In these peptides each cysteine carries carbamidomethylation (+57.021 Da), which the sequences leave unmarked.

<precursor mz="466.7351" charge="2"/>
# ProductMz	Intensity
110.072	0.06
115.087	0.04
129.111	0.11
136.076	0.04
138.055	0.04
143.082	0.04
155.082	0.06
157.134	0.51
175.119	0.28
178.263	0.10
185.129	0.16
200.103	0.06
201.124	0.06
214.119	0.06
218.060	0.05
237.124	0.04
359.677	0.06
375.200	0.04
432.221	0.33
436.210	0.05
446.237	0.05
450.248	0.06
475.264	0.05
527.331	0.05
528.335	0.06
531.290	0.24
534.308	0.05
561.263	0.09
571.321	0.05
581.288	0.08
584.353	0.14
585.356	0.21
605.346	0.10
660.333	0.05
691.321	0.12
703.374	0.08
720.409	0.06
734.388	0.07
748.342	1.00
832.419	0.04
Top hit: ALGCVGAER, 0.99
Modifications: only the fixed ones | Monoisotopic mass: 931.4546 Da | Precursor error: +1.2 ppm | Intensity explained: 56% | Backbone bonds with an ion: 6 of 8 | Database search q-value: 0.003 | Protein: tRNA uridine 5-carboxymethylaminomethyl modification enzyme MnmG (mnmG, Q2K2S1) | Residues: 452-460 | Organism: Rhizobium etli | Neutral mass: 931.456 Da | Residues the ladder does not order: A1-L2, A7-E8
Explained peaks: [(175.119, "y1 +R"), (375.200, "y3 +AE"), (432.221, "y4 +G"), (531.290, "y5 +V"), (691.321, "y6 +C"), (748.342, "y7 +G"), (185.129, "b2 +AL"), (157.134, "a2"), (218.060, "internal GC")]

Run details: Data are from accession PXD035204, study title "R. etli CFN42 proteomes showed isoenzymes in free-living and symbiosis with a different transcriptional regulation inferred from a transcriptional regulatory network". The sample comes from Rhizobium etli CFN 42. Sample conditions: strain: CFN42; material: free-living cells; setting: free-living culture; time: 6 h growth; medium: minimal medium with ammonium chloride and succinate. Digestion of the proteins employed trypsin. Measured on LTQ (HCD).